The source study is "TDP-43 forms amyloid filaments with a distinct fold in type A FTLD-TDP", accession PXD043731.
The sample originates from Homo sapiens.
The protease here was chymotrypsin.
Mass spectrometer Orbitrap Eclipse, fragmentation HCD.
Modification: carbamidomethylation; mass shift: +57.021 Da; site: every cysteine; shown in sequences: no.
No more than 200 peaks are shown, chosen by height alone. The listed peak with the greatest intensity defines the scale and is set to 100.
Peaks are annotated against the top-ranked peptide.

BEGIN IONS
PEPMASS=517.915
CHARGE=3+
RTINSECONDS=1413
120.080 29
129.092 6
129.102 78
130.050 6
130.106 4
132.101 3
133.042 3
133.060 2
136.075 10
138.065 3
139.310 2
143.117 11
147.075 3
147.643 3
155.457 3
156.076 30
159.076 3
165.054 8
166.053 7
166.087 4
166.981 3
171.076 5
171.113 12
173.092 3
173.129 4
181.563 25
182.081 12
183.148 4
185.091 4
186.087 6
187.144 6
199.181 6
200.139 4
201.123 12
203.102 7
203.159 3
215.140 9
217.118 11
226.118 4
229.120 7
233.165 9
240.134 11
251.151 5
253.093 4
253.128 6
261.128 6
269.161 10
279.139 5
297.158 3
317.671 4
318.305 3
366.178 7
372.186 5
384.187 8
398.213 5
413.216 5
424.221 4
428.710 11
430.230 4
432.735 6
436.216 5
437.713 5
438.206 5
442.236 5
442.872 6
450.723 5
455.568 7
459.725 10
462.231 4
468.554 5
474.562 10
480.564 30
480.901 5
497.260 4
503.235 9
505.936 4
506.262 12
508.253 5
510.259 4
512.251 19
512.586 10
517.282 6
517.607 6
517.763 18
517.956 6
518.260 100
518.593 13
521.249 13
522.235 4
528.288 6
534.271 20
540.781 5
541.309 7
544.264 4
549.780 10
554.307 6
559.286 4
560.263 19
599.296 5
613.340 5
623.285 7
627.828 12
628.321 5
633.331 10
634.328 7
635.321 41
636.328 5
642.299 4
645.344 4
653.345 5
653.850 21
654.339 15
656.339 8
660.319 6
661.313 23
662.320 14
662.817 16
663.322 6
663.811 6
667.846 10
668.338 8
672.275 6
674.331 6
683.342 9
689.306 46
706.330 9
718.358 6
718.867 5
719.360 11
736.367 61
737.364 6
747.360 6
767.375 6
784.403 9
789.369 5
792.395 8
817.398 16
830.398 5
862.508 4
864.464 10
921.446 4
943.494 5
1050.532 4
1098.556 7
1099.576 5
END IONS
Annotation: y1 at 156.076 | y2 at 269.161 | y3 at 384.187 | y4 at 521.249 | y4(2+) at 261.128 | y5(2+) at 317.671 | b6 at 660.319 | b7 at 789.369 | b11(2+) at 642.299 | y1-H2O at 138.065 | y2-H2O at 251.151 | y3-H2O at 366.178 | y4-H2O at 503.235 | y7-H2O(2+) at 437.713
Best hit: KVETSDEEIHDLH - very likely
Chemical formula: C65H102N18O26
Matched intensity: 8%
Backbone bonds with an ion: 7 of 12
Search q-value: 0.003
From protein: Epoxide hydrolase 1 (EPHX1, P07099)
Neutral mass: 1550.723 Da
Residues whose order the peaks leave open: K1-D6